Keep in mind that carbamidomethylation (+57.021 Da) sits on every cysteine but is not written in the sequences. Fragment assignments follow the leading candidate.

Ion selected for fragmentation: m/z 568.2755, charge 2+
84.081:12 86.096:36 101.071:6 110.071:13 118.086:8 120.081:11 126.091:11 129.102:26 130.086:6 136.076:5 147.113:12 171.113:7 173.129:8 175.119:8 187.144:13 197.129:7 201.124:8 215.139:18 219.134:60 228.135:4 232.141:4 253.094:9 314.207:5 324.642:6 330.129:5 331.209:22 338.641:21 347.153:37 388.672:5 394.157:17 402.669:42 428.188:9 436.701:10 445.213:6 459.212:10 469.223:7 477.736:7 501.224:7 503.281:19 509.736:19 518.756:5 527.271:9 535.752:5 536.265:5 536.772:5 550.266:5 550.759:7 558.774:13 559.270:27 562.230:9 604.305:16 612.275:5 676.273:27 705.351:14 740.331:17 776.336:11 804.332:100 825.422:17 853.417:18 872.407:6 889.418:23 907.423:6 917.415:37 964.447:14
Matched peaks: y1+ 118.086, y2+ 219.134, b4+ 562.230, b5+ 676.273, b5++ 338.641, b6+ 804.332, b6++ 402.669, b7+ 917.415, b7++ 459.212, b8++ 509.736, y2-H2O+ 201.124, y3-H2O+ 314.207, b5-CH4SO+ 612.275, b5-NH3++ 330.129, b6-CH4SO+ 740.331, b6-NH3++ 394.157, b7-CH4SO+ 853.417, b8-NH3++ 501.224, a6+ 776.336, a7+ 889.418, precursor-H2O++ 559.270, int LT-CO 187.144, int LT-H2O 197.129, int LT 215.139, imm L/I 86.096, imm Q 101.071
Shortlist: {"M(ox)REENQLTV": 0.99}
Modifications: oxidation on M1; Matched intensity: 59%; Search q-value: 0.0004; Measured neutral mass: 1134.536 Da; Residues the ladder does not order: M1-E4

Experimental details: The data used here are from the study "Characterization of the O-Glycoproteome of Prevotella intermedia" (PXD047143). The origin of the sample is Prevotella intermedia ATCC 25611 = DSM 20706. The protease used was trypsin. What were the spectra measured on? Orbitrap Fusion Lumos.